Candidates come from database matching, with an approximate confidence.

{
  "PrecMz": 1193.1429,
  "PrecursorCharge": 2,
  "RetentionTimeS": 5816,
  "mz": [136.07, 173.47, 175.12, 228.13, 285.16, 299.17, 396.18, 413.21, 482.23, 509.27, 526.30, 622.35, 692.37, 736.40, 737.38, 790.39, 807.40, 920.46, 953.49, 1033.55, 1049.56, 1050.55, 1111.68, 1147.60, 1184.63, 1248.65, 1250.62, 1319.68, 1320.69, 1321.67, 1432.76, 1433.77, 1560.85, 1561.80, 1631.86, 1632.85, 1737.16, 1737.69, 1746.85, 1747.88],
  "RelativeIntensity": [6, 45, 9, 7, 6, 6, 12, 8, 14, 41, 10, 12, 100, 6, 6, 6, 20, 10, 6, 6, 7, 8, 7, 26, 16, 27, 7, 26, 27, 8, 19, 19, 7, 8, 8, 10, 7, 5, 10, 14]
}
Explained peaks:
mz,ion
175.12,y1
482.23,y4
692.37,y6
807.40,y7
920.46,y8
1033.55,y9
1147.60,y11
1248.65,y12
1319.68,y13
1432.76,y14
1631.86,y16
299.17,b3
413.21,b4
526.30,b5
953.49,b9
396.18,b4-NH3
509.27,b5-NH3
622.35,b6-NH3
736.40,b7-H2O
737.38,b7-NH3
1049.56,b10-NH3
1184.63,prec-NH3²⁺
228.13,internal LN
285.16,internal GLN
136.07,imm(Y)
1050.55,b10-NH3 M+1
1320.69,y13 M+1
1433.77,y14 M+1
Peptide: QGLNLLDAQLATGGIIDPIGSYR (very high, 99%)
PTMs: none
Mass error: +0.5 ppm
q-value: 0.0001
From protein: Epiplakin-like protein (ROHU_003980, A0A498NQT4)
Protein positions: 1339-1361
Protein's organism: Labeo rohita
Observed mass: 2384.271 Da
Stretches of unproven order: Q1-L3, L6-D7, A8-Q9, P18-I19, G20-Y22

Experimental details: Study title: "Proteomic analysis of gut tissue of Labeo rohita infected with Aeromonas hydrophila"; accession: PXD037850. Taxon: Labeo rohita. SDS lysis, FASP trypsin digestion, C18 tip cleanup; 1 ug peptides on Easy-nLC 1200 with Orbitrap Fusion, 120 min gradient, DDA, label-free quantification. The sample: material: intestine tissue; treatment: vehicle (PBS injection); time: 48 hours post infection. Digestion of the proteins employed trypsin. MS2 spectra: HCD, acquired on Orbitrap Fusion.